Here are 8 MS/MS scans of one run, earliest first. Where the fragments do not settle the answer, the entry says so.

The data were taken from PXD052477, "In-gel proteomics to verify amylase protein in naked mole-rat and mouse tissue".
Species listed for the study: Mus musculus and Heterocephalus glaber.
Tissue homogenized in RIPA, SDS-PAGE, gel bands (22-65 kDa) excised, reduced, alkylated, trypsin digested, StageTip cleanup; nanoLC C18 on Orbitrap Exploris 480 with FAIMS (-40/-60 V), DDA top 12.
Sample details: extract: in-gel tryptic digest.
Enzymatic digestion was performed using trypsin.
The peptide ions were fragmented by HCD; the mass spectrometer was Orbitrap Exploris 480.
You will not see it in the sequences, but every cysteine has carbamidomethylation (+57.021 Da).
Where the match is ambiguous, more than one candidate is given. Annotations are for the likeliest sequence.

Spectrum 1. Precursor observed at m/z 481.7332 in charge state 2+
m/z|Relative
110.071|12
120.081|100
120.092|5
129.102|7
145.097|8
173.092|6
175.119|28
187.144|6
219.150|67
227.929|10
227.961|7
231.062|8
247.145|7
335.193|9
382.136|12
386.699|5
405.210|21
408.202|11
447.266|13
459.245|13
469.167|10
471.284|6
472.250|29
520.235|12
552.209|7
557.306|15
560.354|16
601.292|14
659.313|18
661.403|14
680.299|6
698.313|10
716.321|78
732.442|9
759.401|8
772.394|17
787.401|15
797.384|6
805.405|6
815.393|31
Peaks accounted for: 335.193: y(3) +STK, 472.250: y(4) +H, 601.292: y(5) +E, 716.321: y(6) +D, 815.393: y(7) +V, 408.202: y(7)++, 247.145: b(2) +FV, 129.102: y(1)-H2O, 698.313: y(6)-H2O, 797.384: y(7)-H2O, 219.150: a(2), 382.136: int DEH, 469.167: int DEHS, 110.071: imm. H, 120.081: imm. F
Proposed sequence: FVDEHSTK (0.90)
Stretches of unproven order: S6-K8

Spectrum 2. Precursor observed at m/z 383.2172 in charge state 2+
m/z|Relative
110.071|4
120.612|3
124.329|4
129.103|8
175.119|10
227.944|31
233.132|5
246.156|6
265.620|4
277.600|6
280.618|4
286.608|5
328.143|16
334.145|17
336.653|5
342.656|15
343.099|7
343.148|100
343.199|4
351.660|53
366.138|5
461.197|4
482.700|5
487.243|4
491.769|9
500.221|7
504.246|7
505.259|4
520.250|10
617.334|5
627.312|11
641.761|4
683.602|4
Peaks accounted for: nothing assigned
Proposed sequence: unidentified

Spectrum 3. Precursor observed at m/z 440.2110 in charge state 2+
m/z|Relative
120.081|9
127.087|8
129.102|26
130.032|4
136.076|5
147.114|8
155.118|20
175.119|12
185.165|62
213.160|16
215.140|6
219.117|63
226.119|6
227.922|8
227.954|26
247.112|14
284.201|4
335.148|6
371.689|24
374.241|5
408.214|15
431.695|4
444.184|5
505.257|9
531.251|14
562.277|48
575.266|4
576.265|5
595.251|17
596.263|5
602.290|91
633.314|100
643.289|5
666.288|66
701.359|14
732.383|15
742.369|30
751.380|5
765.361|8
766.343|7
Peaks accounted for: 175.119: y(1) +R, 335.148: y(2) +C, 505.257: y(4) +GI, 562.277: y(5) +G, 633.314: y(6) +A, 732.383: y(7) +V, 247.112: b(2) +M[Oxidation]V, 219.117: a(2), 408.214: prec-CH4SO++, 431.695: prec-NH3++
Proposed sequence: M[Oxidation]VAGGICR (0.90)
Stretches of unproven order: G5-I6

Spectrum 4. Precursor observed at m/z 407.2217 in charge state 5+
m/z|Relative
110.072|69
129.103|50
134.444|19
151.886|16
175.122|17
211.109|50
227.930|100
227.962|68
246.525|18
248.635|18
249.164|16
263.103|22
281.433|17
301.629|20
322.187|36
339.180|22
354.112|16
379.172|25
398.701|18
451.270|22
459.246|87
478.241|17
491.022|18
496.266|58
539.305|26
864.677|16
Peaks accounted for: nothing assigned
Proposed sequence: no reliable match

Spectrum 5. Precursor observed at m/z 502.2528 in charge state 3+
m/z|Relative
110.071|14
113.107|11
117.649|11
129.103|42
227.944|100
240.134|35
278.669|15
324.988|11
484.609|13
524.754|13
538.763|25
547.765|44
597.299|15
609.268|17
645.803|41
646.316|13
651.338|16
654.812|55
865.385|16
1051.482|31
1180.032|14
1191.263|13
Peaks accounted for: nothing assigned
Proposed sequence: unassigned

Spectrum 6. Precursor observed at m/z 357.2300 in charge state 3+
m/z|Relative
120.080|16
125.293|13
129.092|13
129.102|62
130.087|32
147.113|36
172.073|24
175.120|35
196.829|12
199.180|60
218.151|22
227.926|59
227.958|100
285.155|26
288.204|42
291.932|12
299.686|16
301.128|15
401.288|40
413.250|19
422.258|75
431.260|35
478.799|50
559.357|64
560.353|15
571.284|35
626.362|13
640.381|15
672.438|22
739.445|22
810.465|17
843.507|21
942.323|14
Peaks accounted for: 147.113: y(1) +K, 218.151: y(2) +A, 431.260: y(4) +NV, 559.357: y(5) +K, 672.438: y(6) +I, 843.507: y(8) +GN, 422.258: y(8)++, 478.799: y(9)++ +L, 129.102: y(1)-H2O, 130.087: y(1)-NH3, 413.250: y(4)-H2O, 199.180: a(2), 285.155: int LGN
Proposed sequence: LLGNIKNVAK (0.99)
Stretches of unproven order: G3-N4, N7-V8

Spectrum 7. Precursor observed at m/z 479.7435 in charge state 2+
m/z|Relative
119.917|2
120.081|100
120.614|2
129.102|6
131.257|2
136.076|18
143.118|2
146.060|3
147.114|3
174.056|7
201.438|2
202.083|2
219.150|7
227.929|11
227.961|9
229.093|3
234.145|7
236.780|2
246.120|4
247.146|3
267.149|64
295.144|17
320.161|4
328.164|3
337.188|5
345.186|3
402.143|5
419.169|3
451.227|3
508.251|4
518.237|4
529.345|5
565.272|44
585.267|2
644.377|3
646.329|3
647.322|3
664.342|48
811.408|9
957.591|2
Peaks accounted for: nothing assigned
Proposed sequence: unassigned

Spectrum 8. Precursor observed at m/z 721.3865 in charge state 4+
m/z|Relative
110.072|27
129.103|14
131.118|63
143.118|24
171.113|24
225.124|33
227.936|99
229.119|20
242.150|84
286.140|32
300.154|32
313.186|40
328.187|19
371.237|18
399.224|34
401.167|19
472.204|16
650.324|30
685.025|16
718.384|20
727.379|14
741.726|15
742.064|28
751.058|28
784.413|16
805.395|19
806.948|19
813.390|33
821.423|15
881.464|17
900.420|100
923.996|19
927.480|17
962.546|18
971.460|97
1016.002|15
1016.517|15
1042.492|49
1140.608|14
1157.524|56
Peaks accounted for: 1016.002: y(19)++, 242.150: b(2) +LQ, 313.186: b(3) +A, 962.546: b(18)++, 225.124: b(2)-NH3, 1140.608: b(21)-H2O++, 110.072: imm. H
Proposed sequence: LQAVEVVITHLAPGTKHETWSGHVVSS (0.60) / other (0.40)